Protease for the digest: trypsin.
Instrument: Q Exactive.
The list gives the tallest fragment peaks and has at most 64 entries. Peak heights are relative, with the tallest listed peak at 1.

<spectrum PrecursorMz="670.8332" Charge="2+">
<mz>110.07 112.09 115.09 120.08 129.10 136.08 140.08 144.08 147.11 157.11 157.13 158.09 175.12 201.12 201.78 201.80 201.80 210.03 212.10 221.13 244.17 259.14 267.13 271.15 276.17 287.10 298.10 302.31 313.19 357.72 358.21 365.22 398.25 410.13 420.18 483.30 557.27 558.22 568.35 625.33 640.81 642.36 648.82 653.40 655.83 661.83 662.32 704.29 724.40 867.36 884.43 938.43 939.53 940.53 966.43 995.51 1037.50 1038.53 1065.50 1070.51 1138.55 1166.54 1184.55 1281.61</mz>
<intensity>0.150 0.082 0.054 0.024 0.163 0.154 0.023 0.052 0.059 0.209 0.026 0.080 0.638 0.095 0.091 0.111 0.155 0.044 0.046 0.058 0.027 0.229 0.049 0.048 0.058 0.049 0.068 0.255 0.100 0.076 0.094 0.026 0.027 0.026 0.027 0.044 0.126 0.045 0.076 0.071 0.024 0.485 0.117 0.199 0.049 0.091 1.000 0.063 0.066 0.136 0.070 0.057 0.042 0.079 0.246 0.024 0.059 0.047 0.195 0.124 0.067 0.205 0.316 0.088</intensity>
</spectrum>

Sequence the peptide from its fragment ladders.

The neutral mass is 1339.652 Da for the 2+ precursor at m/z 670.8332.

y series, C-terminal end first, starting from the mass of water plus a proton (19.018):
y1 175.12: +156.10 = R
y2 276.17: +101.05 = T
y? 724.40: +448.23 = an unread stretch
y? 884.43: +160.03 = C(+57.02)
y? 1070.51: +186.08 = W
y? 1184.55: +114.04 = N
Taking the last y ion from MH+ leaves 156.11 = R

b series read N-terminus first; origin at a proton (1.007):
b2 271.15: +270.14 = a gap, perhaps N + R
b? 704.29: +433.14 = an unread stretch
b? 867.36: +163.07 = Y
b? 966.43: +99.07 = V
b? 1065.50: +99.07 = V
b? 1166.54: +101.04 = T
Spacing between the final b ion and MH+ minus water: 156.11 = R

Joining the ladders at b 704.29 and y 724.40: 87.02 = S

For the matched peptide, RNWC(cam)SYVVTR, the calculated mass is 1339.646 Da.

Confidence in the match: high
Matched peaks:
Imm-R-NH3	112.09
Imm-Y	136.08
y_1-H2O	157.11
y_1-NH3	158.09
y_1	175.12
internal VT	201.12
y_2-NH3	259.14
b_2	271.15
y_2	276.17
y_3-NH3	358.21
precursor-H2O^2	661.83
precursor-NH3^2	662.32
b_5	704.29
y_6	724.40
b_6	867.36
y_7	884.43
a_7	938.43
b_7	966.43
a_8	1037.50
b_8	1065.50
y_8	1070.51
a_9	1138.55
b_9	1166.54
y_9	1184.55